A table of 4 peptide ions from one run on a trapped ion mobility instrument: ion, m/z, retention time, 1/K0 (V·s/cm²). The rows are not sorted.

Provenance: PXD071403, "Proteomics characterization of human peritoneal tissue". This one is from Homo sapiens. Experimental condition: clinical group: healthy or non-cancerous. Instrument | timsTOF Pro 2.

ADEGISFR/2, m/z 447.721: 13.7 min, 1/K0 0.760
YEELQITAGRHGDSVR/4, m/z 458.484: 11.9 min, 1/K0 0.772
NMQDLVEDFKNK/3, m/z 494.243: 24.8 min, 1/K0 0.755
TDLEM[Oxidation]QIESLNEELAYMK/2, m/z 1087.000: 38.8 min, 1/K0 1.183